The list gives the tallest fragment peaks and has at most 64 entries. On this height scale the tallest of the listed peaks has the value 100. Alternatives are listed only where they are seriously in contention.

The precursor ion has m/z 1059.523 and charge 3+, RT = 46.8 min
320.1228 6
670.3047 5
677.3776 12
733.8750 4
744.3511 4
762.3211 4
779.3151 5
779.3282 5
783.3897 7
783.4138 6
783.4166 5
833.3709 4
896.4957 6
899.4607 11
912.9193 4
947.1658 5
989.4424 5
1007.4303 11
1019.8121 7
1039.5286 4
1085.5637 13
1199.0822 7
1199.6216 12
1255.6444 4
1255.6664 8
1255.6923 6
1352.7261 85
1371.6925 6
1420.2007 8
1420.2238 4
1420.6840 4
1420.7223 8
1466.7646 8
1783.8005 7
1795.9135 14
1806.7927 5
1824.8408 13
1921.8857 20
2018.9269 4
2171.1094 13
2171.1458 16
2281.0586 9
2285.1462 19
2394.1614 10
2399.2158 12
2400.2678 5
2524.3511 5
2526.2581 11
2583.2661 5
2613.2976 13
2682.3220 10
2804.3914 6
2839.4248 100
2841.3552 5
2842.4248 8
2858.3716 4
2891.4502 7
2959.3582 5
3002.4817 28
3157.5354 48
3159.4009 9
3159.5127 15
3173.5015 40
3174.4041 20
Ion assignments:
mz,ion
783.39,y7
896.50,y8 +I
1255.67,y11 +PVY
1352.73,y12 +P
1466.76,y13 +N
733.88,y13(2+)
1085.56,y19(2+)
2285.15,y20 +D
1199.62,y21(2+) +L
2526.26,y22 +Q
2613.30,y23 +S
1371.69,y24(2+) +Q[Deamidated]
2839.42,y25 +P
1420.20,y25(2+)
779.32,b7
1007.43,b9 +LD
1824.84,b16
912.92,b16(2+)
1921.89,b17 +P
2018.93,b18 +P
2281.06,b20 +VY
2394.16,b21 +I
3002.48,b27
320.12,b3-H2O
1806.79,b16-H2O
670.30,int. PQ[Deamidated]SQLD
Matches:
* SSYPQ[Deamidated]SQLDPYIKSDNPPVYISTVTYGR | 40%
* SSYPQ[Deamidated]SQIDPYIKSDNPPVYISTVTYGR | 40%
* SSYPQSQ[Deamidated]LDPYIKSDNPPVYISTVTYGR | 15%
Precursor neutral mass: 3175.547 Da

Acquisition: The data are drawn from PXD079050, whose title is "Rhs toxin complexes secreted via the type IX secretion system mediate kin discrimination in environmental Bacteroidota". The biological material was derived from Chryseobacterium nematophagum. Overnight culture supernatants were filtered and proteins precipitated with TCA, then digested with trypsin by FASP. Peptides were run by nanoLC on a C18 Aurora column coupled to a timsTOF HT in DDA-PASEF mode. Sample conditions: material: culture supernatant (secreted proteins); genotype: wild type; time: overnight culture; extract: TCA precipitation. Digest: trypsin. Tandem mass spectra were obtained on timsTOF HT.